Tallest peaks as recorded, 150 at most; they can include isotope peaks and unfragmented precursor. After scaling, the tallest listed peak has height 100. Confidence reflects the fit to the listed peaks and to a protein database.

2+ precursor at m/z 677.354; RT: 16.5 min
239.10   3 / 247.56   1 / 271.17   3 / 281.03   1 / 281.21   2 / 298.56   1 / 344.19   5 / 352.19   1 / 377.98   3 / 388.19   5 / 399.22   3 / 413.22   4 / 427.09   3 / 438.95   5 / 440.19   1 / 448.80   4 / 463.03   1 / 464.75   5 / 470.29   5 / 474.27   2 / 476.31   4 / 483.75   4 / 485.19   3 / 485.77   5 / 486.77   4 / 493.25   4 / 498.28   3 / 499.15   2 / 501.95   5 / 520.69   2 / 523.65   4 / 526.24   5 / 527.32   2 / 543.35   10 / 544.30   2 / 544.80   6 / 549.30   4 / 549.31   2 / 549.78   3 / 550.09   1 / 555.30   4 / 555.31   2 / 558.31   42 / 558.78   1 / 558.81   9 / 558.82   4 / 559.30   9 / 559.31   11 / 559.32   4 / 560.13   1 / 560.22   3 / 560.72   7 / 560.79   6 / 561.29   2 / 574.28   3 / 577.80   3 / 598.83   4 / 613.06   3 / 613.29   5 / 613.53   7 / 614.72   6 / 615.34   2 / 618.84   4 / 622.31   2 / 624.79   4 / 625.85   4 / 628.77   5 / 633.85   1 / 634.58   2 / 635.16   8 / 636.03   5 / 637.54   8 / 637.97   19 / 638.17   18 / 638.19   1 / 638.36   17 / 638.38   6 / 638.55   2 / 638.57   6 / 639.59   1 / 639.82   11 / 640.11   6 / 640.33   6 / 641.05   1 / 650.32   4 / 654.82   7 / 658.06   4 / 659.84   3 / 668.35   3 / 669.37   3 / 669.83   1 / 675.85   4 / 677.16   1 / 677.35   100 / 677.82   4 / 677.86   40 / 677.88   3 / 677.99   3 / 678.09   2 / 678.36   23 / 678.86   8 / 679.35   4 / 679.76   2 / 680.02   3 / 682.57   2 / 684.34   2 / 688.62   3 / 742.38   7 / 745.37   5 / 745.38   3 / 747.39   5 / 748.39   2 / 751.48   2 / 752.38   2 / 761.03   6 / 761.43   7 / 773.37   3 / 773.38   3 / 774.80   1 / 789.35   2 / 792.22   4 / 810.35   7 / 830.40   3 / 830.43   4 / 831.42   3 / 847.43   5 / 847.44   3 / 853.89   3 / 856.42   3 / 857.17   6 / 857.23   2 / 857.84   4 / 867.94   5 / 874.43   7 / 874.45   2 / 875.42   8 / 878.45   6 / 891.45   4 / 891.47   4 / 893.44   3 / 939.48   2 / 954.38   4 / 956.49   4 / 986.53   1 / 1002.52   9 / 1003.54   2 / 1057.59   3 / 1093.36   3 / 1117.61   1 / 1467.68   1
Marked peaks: 239.10 is y2, 352.19 is y3, 856.42 is y8, 399.22 is b5, 498.28 is b6, 555.30 is b7, 773.37 is b9, 874.43 is b10, 1002.52 is b11, 558.31 is b12^2+, 639.82 is b13^2+, 493.25 is b11-NH3^2+, 549.30 is b12-H2O^2+, 549.78 is b12-NH3^2+, 470.29 is a6, 745.38 is a9, 668.35 is prec-H2O^2+, 677.35 is prec^2+, 558.81 is b12^2+ iso1, 559.31 is b12^2+ iso2, 640.33 is b13^2+ iso1, 677.86 is prec^2+ iso1, 875.42 is b10 iso1
Matches:
1. RGGAGVGSMTKIYG 0.99
PTMs: none; Share of listed intensity explained: 36%; Bond coverage: 8 of 13; Organism: Mus musculus; Measured neutral mass: 1352.693 Da

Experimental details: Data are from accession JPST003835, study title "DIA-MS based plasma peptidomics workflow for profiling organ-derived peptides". Species: Mus musculus. Experimental condition: material: liver; extract: endogenous peptide extract. Was there a digestion step? No, the peptides were measured without protease treatment. The measurements were made on timsTOF HT.